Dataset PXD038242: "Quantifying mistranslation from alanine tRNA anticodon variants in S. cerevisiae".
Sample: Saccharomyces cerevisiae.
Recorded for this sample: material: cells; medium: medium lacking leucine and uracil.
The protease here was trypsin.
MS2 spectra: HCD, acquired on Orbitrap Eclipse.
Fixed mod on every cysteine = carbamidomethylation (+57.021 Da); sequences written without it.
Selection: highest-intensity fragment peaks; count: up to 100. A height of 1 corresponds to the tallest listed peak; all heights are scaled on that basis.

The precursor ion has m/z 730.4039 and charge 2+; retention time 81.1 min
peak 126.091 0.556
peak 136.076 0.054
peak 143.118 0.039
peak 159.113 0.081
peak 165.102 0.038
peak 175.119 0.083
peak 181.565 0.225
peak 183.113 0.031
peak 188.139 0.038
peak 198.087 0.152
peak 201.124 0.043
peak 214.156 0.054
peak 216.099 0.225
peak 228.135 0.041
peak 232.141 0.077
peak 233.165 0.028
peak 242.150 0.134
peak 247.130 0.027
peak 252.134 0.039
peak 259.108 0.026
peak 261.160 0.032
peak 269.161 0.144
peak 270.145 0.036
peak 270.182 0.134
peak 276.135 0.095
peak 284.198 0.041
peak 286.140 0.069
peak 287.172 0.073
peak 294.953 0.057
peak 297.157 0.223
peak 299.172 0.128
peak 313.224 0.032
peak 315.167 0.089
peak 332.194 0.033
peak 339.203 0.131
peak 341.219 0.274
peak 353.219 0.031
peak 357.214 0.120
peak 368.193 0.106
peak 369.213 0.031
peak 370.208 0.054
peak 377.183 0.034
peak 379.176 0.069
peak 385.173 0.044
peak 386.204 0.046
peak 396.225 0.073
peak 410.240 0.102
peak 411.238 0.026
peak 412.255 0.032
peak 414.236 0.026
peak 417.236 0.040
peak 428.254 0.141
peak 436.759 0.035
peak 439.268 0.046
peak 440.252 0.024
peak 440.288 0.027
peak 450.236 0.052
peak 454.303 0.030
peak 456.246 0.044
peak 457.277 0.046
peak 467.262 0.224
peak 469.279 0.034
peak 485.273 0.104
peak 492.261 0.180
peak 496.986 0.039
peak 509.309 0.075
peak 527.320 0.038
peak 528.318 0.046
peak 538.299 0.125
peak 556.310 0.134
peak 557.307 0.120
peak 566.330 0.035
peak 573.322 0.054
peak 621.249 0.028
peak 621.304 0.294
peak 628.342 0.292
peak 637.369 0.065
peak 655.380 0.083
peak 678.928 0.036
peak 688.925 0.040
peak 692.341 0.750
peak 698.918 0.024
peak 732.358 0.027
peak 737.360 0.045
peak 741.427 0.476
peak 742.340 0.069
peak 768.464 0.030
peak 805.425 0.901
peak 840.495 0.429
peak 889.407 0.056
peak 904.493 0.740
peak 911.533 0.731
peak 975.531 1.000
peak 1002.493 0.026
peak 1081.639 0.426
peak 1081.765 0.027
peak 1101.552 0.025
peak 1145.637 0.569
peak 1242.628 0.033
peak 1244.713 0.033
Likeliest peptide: GASVK[Acetyl]AVLAELM[Oxidation]GR 99%
Modifications: acetylation on K5 and oxidation on M12 | Calculated mass: 1458.7864 Da | Mass error: +4.7 ppm | Intensity explained: 79% | Bonds covered: 11 of 13 | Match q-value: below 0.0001 | Species: Saccharomyces cerevisiae | Observed mass: 1458.793 Da | Stretches of unproven order: G1-S3
Assigned peaks: y1+ 175.119, y2+ 232.141, y3+ 379.176, y4+ 492.261, y5+ 621.304, y6+ 692.341, y7+ 805.425, y8+ 904.493, y9+ 975.531, y10+ 1145.637, y10++ 573.322, y11+ 1244.713, b3+ 216.099, b4+ 315.167, b5+ 485.273, b6+ 556.310, b7+ 655.380, b8+ 768.464, y5-CH4SO+ 557.307, y6-CH4SO+ 628.342, y7-CH4SO+ 741.427, y8-CH4SO+ 840.495, y9-CH4SO+ 911.533, y10-CH4SO+ 1081.639, b3-H2O+ 198.087, b4-H2O+ 297.157, b5-H2O+ 467.262, b6-H2O+ 538.299, b7-H2O+ 637.369, a4+ 287.172, a5+ 457.277, a6+ 528.318, int K[Acetyl]A-CO 214.156, int K[Acetyl]A 242.150, int VK[Acetyl] 270.182, int AVL 284.198, int SVK[Acetyl]-H2O 339.203, int VK[Acetyl]A 341.219, int SVK[Acetyl] 357.214, int ASVK[Acetyl] 428.254, int VK[Acetyl]AV 440.288, int K[Acetyl]AVL 454.303, Imm-K(ac)-NH3 126.091, Imm-K(ac) 143.118
Probable co-eluting peptide: FIVVLFPPEDER/2 at m/z 730.90, with b2+ 261.160, y6+ 742.340, y7+ 889.407, y8+ 1002.493, y9+ 1101.552